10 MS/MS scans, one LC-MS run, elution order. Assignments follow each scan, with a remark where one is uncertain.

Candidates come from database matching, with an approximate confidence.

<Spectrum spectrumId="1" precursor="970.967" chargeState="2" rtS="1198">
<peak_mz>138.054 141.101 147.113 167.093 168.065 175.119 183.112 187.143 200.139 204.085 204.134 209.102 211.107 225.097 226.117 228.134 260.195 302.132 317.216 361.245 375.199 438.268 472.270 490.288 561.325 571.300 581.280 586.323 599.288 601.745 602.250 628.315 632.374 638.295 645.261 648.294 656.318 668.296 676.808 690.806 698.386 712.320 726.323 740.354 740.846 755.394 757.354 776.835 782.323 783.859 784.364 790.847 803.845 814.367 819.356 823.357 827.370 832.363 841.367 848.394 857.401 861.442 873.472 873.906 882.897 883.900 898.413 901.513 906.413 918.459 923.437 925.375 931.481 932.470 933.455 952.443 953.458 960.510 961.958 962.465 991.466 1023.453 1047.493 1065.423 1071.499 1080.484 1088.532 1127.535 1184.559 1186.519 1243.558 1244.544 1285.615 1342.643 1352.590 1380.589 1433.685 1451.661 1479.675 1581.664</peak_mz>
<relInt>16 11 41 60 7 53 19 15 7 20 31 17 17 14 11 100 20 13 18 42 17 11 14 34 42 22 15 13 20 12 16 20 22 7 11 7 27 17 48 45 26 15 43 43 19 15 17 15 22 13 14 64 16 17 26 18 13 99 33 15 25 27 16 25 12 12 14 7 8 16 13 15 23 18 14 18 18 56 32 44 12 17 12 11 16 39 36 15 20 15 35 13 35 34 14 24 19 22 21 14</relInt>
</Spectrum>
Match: LNFSHGTHEYH[Carbamidomethyl]AETIK 30%; else LNFSHGTH[Carbamidomethyl]EYHAETIK 30%; else LNFSHGTHE[Carbamidomethyl]YHAETIK 15%
What each peak is under the best match:
- 147.113: y(1)+
- 200.139: a(2)+
- 211.107: b(2)-NH3+
- 225.097: SH internal
- 228.134: b(2)+
- 260.195: y(2)+
- 302.132: AET internal
- 361.245: y(3)+
- 375.199: b(3)+
- 472.270: y(4)-H2O+
- 490.288: y(4)+
- 561.325: y(5)+
- 571.300: a(5)+
- 581.280: b(5)-H2O+
- 599.288: b(5)+
- 628.315: a(6)+
- 638.295: b(6)-H2O+
- 656.318: b(6)+
- 690.806: b(11)++
- 726.323: b(12)++
- 740.354: y(12)++
- 755.394: y(6)+
- 757.354: b(7)+
- 782.323: b(13)-NH3++
- 783.859: y(13)++
- 784.364: y(13)++ isotope
- 790.847: b(13)++
- 832.363: b(14)-H2O++
- 841.367: b(14)++
- 848.394: y(14)-H2O++
- 857.401: y(14)++
- 918.459: y(7)+
- 961.958: precursor-H2O++
- 962.465: precursor-NH3++
- 1023.453: b(9)+
- 1047.493: y(8)+
- 1184.559: y(9)+
- 1186.519: b(10)+
- 1285.615: y(10)+
- 1342.643: y(11)+
- 1380.589: b(11)+
- 1451.661: b(12)+
- 1479.675: y(12)+

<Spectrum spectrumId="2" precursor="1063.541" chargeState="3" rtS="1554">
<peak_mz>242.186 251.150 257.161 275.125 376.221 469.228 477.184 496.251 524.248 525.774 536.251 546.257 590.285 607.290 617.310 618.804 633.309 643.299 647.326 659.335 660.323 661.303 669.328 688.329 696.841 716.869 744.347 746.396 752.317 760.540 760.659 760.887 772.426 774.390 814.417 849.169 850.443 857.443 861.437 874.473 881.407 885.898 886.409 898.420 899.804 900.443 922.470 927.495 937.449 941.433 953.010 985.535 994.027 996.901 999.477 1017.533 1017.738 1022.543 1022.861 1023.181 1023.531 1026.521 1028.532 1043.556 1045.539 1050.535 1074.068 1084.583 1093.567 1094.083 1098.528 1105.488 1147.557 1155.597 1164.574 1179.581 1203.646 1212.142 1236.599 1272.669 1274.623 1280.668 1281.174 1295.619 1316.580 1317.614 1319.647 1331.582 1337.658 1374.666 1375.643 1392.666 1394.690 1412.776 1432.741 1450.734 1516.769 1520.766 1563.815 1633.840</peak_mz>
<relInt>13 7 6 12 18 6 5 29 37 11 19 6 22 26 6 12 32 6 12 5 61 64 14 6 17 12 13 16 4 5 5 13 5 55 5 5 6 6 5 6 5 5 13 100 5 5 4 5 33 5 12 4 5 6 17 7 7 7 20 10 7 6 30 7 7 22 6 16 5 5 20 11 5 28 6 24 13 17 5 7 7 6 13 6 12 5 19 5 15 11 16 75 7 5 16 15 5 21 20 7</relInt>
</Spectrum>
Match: no reliable match

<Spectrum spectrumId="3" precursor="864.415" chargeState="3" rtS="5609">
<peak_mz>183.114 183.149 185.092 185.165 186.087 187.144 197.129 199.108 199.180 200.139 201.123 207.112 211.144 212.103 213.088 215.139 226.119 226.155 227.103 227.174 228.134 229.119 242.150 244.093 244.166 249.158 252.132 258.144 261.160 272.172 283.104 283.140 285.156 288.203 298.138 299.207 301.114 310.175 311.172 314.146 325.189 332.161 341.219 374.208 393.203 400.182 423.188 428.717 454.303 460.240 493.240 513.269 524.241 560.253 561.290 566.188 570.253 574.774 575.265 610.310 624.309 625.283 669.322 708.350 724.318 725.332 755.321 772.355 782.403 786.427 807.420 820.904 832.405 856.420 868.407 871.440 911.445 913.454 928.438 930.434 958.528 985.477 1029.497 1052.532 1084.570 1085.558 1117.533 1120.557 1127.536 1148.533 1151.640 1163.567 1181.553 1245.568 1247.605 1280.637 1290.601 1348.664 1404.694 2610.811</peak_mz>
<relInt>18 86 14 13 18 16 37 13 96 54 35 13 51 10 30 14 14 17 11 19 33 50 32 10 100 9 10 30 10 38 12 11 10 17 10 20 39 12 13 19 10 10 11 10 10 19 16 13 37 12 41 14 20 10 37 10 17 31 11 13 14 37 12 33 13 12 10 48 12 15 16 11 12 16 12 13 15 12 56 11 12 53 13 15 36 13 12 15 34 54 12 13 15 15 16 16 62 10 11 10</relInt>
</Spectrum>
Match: IK[Carbamidomethyl]WGDAGAEYVVESTGVFTTM[Oxidation]EK 35%; else [Carbamidomethyl]-IKWGDAGAEYVVESTGVFTTM[Oxidation]EK 30%
What each peak is under the best match:
- 244.093: GDA internal
- 258.144: y(2)-H2O+
- 299.207: b(2)+
- 301.114: GDAG internal
- 393.203: b(7)++
- 423.188: y(3)+
- 428.717: b(8)++
- 460.240: y(4)-CH4SO+
- 493.240: b(9)++
- 524.241: y(4)+
- 561.290: y(5)-CH4SO+
- 574.774: b(10)++
- 624.309: b(11)++
- 625.283: y(5)+
- 755.321: y(6)-NH3+
- 772.355: y(6)+
- 807.420: y(7)-CH4SO+
- 832.405: b(15)++
- 856.420: b(8)+
- 868.407: y(15)++
- 871.440: y(7)+
- 928.438: y(8)+
- 985.477: b(9)+
- 1029.497: y(9)+
- 1052.532: y(10)-CH4SO+
- 1148.533: b(10)+
- 1245.568: y(11)+
- 1247.605: b(11)+
- 1280.637: y(12)-CH4SO+

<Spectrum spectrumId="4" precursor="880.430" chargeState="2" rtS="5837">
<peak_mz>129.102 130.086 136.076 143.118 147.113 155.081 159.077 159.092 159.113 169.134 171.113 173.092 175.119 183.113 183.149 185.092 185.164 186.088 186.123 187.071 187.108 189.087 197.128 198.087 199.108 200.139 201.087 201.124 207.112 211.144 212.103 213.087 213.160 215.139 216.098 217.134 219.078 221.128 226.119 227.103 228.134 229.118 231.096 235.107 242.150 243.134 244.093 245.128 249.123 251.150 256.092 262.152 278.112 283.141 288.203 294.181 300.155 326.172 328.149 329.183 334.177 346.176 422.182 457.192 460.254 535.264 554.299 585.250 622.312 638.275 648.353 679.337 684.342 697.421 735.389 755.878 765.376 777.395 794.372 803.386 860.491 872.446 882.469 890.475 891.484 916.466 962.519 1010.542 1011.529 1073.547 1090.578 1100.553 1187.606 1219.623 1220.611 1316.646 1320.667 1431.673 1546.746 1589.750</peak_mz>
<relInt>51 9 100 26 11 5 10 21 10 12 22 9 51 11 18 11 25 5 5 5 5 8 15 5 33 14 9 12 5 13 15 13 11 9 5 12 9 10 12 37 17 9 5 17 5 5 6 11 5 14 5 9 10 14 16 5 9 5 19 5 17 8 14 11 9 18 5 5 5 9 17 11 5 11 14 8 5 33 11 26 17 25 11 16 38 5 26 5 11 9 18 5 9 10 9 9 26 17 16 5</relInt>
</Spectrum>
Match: GLGTDED[Dehydrated]SLIEIIC[Carbamidomethyl]SR 75%; else GLGTD[Dehydrated]EDSLIEIIC[Carbamidomethyl]SR 5%; else GLGTDE[Dehydrated]DSLIEIIC[Carbamidomethyl]SR 5%
What each peak is under the best match:
- 143.118: a(2)+
- 171.113: b(2)+
- 175.119: y(1)+
- 200.139: a(3)+
- 228.134: b(3)+
- 245.128: y(2)-NH3+
- 262.152: y(2)+
- 329.183: b(4)+
- 422.182: y(3)+
- 535.264: y(4)+
- 648.353: y(5)+
- 777.395: y(6)+
- 890.475: y(7)+
- 1090.578: y(9)+
- 1187.606: y(10)+
- 1316.646: y(11)+
- 1320.667: b(13)-H2O+
- 1431.673: y(12)+
- 1589.750: y(14)+

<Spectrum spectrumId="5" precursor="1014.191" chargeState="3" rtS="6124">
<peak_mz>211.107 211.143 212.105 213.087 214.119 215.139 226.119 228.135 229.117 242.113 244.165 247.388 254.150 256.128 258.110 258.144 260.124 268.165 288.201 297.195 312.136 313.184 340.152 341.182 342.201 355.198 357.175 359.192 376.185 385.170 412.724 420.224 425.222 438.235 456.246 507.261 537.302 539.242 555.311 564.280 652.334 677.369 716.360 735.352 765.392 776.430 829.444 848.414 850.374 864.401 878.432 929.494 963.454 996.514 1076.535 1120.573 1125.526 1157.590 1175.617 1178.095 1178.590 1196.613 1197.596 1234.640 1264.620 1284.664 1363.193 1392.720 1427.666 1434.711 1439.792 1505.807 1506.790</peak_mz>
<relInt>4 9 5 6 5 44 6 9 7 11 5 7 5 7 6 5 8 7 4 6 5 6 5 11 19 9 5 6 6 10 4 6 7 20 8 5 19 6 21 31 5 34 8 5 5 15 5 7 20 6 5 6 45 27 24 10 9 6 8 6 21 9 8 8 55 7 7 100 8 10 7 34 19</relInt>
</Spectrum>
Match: TLTGT[Dehydrated]VIDSGDGVTHVIPVAEGYVIGSC[Carbamidomethyl]IK 20%; else TLTGTVIDSGD[Dehydrated]GVTHVIPVAEGYVIGSC[Carbamidomethyl]IK 10%
What each peak is under the best match:
- 211.143: IP internal
- 215.139: b(2)+
- 229.117: ID internal
- 242.113: TGT[Dehydrated] internal
- 258.110: AEG internal
- 258.144: GVT internal
- 268.165: PVA internal
- 341.182: TGT[Dehydrated]V internal
- 355.198: b(4)-H2O+
- 357.175: VAEG internal
- 420.224: y(3)+
- 438.235: b(5)-H2O+
- 456.246: b(5)+
- 507.261: y(4)+
- 537.302: b(6)-H2O+
- 555.311: b(6)+
- 564.280: y(5)+
- 677.369: y(6)+
- 776.430: y(7)+
- 996.514: y(9)+
- 1120.573: y(22)-H2O++
- 1178.095: y(23)-H2O++
- 1178.590: y(11)-H2O+
- 1196.613: y(11)+
- 1234.640: y(24)-H2O++
- 1284.664: y(25)-NH3++
- 1363.193: y(27)++
- 1392.720: y(13)+
- 1505.807: y(14)+

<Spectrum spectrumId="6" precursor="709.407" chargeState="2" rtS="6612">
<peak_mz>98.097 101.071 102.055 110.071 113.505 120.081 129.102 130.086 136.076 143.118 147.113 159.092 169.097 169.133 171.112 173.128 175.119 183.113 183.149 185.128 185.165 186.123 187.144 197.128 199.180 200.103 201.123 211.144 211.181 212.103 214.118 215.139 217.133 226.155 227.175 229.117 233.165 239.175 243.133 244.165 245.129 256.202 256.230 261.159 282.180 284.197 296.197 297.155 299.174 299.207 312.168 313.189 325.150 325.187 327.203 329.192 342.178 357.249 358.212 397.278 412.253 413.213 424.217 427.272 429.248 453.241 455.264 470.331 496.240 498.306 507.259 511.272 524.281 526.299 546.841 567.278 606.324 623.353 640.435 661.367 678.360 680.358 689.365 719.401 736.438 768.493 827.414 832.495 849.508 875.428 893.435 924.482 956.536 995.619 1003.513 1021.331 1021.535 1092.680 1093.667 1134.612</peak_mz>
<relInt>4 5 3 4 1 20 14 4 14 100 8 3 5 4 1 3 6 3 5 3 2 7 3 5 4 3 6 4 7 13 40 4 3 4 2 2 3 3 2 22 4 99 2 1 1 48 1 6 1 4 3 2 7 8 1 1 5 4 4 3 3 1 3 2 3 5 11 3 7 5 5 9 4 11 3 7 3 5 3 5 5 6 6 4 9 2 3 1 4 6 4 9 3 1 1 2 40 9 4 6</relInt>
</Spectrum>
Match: [Carbamidomethyl]-IIIPPFLAYGEK 85%
Modifications: carbamidomethylation on the N-terminus | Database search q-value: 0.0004 | Taxon: Homo sapiens | Order taken from the database: P5-F6, Y9-E11
What each peak is:
- 102.055: Imm-E
- 120.081: Imm-F
- 129.102: y(1)-H2O+
- 130.086: y(1)-NH3+
- 136.076: Imm-Y
- 143.118: a(1)+
- 147.113: y(1)+
- 171.112: b(1)+
- 183.149: IP-CO internal
- 185.128: LA internal
- 199.180: II-CO internal
- 211.144: IP internal
- 217.133: PF-CO internal
- 227.175: II internal
- 233.165: FL-CO internal
- 245.129: PF internal
- 256.202: a(2)+
- 261.159: FL internal
- 284.197: b(2)+
- 342.178: PPF internal
- 358.212: PFL internal
- 397.278: b(3)+
- 429.248: PFLA internal
- 455.264: IPPF internal
- 496.240: y(4)+
- 511.272: y(9)++
- 526.299: PPFLA internal
- 567.278: y(5)+
- 680.358: y(6)+
- 689.365: PPFLAY internal
- 924.482: y(8)+
- 1003.513: y(9)-H2O+
- 1021.535: y(9)+
- 1134.612: y(10)+

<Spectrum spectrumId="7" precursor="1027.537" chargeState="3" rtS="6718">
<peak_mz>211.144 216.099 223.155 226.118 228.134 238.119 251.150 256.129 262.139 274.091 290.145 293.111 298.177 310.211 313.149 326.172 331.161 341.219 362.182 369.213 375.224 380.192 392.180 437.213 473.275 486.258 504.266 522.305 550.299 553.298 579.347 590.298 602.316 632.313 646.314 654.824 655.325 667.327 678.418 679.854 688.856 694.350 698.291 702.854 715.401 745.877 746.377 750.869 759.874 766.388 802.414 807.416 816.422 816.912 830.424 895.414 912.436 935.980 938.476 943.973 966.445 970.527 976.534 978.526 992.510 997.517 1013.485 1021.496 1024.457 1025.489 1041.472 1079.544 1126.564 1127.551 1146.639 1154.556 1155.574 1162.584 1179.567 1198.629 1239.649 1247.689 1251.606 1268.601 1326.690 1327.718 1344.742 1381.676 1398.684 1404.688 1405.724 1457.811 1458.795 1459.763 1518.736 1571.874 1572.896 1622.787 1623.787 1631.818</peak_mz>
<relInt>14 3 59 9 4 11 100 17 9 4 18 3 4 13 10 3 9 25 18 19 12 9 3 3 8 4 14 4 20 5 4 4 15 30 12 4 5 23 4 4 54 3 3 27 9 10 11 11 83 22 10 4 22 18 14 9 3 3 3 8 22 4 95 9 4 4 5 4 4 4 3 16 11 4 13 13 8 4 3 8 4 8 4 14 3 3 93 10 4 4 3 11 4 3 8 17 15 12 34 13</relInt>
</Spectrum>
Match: unknown

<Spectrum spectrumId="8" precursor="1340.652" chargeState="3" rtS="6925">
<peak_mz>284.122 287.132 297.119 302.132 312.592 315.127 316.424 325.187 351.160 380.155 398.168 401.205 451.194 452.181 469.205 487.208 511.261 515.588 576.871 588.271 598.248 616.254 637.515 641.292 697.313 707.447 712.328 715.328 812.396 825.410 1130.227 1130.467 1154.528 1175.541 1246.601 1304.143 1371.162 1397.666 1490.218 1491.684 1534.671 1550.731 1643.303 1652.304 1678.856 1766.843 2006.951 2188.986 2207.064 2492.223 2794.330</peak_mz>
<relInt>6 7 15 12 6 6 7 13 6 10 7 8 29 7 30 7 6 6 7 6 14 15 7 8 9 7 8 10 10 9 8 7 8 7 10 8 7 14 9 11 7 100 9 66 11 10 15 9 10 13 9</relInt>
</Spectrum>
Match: EGQTAEVPNLWSVDGEVTVAEQKPGEIAEELASSYER via the M+2 peak 90%
Modifications: none | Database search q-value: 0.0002 | Taxon: Homo sapiens | Order taken from the database: E1-Q3, T4-A5, P8-L10, W11-V13, G15-V17, T18-V19, A20-Q22, P24-I27, A28-E30, S33-R37
What each peak is:
- 284.122: PGE internal
- 287.132: a(3)+
- 297.119: b(3)-H2O+
- 302.132: TAE internal
- 315.127: b(3)+
- 325.187: PNL internal
- 398.168: b(4)-H2O+
- 401.205: TAEV internal
- 469.205: b(5)-H2O+
- 487.208: b(5)+
- 598.248: b(6)-H2O+
- 616.254: b(6)+
- 641.292: y(5)+
- 697.313: b(7)-H2O+
- 712.328: y(6)+
- 715.328: b(7)+
- 825.410: y(7)+
- 1154.528: y(10)+
- 1246.601: y(23)++
- 1304.143: y(24)++
- 1490.218: y(27)++
- 1550.731: y(14)+
- 1643.303: y(30)-H2O++
- 1652.304: y(30)++
- 1678.856: y(15)+
- 2006.951: y(18)+
- 2207.064: y(20)+
- 2492.223: y(23)+

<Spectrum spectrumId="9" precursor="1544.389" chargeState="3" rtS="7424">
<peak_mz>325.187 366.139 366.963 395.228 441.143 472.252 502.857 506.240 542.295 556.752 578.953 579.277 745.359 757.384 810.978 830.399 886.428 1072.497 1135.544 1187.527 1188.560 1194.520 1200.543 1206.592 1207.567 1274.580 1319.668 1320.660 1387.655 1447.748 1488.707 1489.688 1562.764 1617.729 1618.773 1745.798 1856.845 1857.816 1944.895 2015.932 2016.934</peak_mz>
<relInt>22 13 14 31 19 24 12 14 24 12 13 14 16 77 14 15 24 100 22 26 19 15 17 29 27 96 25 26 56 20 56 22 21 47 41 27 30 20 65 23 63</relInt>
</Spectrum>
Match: GLATFC[Carbamidomethyl]LDKEALKDEYDDLSDLTAAQQETLSDWESQFTFK via the M+2 peak 90%
Modifications: carbamidomethylation on C6 | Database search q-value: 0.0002 | Taxon: Homo sapiens | Order taken from the database: G1-E10, E15-D21, L22-T23, A25-Q26, S35-Q36, T38-K40
What each peak is:
- 325.187: b(4)-H2O+
- 395.228: y(3)+
- 472.252: b(5)-H2O+
- 542.295: y(4)+
- 745.359: b(7)-H2O+
- 757.384: y(6)+
- 886.428: y(7)+
- 1072.497: y(8)+
- 1135.544: b(10)+
- 1187.527: y(9)+
- 1188.560: b(11)-H2O+
- 1200.543: b(21)++
- 1206.592: b(11)+
- 1207.567: y(21)-H2O++
- 1274.580: y(10)+
- 1319.668: b(12)+
- 1387.655: y(11)+
- 1447.748: b(13)+
- 1488.707: y(12)+
- 1562.764: b(14)+
- 1617.729: y(13)+
- 1745.798: y(14)+
- 1856.845: y(15)-NH3+
- 1944.895: y(16)+
- 2015.932: y(17)+
- 2016.934: y(17)+ isotope

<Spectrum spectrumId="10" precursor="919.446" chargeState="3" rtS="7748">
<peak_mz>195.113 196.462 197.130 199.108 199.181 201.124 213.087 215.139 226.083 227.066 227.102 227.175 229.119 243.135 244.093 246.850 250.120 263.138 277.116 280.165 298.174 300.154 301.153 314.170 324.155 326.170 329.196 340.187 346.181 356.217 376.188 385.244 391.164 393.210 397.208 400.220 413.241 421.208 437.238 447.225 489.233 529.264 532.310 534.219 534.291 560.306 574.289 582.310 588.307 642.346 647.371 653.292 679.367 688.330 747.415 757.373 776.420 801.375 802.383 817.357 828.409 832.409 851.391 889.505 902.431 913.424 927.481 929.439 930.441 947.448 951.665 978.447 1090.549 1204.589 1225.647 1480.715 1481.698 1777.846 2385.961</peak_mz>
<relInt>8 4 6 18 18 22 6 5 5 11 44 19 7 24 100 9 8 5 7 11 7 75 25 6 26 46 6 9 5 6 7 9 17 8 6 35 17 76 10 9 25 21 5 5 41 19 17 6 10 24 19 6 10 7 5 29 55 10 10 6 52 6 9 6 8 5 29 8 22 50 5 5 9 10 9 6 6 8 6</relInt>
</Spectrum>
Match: DEFPEVYVPTVFENYVADIEVD[Dehydrated]GK 40%
What each peak is:
- 227.066: b(2)-H2O+
- 300.154: ADI internal
- 301.153: y(3)+
- 326.170: PEV internal
- 376.188: VFE internal
- 391.164: FEN internal
- 400.220: y(4)+
- 489.233: PEVY internal
- 529.264: y(5)+
- 574.289: PTVFE internal
- 588.307: PEVYV internal
- 642.346: y(6)+
- 688.330: PTVFEN internal
- 757.373: y(7)+
- 828.409: y(8)+
- 832.409: y(15)-NH3++
- 913.424: precursor-H2O+++
- 927.481: y(9)+
- 930.441: y(17)-NH3++
- 1090.549: y(10)+
- 1204.589: y(11)+
- 1480.715: y(13)+
- 1777.846: y(16)+

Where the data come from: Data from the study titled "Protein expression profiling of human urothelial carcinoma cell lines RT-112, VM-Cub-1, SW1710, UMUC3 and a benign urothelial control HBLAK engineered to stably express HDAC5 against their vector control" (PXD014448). The origin of the sample is Homo sapiens. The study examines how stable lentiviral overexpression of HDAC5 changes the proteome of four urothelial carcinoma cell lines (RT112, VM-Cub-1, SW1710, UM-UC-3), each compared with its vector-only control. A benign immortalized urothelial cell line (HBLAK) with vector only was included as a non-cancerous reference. Conditions of this sample: strain: SW1710; material: cultured cells; genotype: empty vector control; health: urothelial carcinoma; medium: DMEM GlutaMAX with 10% fetal calf serum. The proteins were cleaved with trypsin. Fragmentation by HCD; spectra measured on Q Exactive.